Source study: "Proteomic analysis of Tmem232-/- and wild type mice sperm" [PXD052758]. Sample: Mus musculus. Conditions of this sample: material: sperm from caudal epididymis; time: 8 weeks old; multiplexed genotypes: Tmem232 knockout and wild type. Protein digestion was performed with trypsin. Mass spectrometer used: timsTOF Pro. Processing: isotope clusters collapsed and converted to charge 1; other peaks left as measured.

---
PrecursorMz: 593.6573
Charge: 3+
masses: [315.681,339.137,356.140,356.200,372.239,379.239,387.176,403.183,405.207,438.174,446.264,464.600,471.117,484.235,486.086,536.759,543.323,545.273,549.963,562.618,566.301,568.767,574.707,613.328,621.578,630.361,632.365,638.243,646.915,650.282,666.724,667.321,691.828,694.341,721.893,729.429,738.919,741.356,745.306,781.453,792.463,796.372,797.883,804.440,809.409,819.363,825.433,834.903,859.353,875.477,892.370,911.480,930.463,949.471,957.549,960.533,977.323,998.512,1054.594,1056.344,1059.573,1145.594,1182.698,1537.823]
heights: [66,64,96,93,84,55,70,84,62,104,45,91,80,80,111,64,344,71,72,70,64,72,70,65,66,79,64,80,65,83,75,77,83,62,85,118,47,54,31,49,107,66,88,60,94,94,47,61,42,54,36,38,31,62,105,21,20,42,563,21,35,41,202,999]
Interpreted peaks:
- y4, 446.264
- y5, 543.323
- y6, 630.361
- y6(2+), 315.681
- y7, 729.429
- y9, 957.549
- y10, 1054.594
- y11, 1182.698
- y14, 1537.823
- y6-NH3, 613.328
- b7-H2O, 804.440
- b10-H2O(2+), 566.301
Proposed peptides:
- IQPEEKPVEVSPAVTR | secure
Molecular formula: C78H131N21O26
Explained intensity: 44%
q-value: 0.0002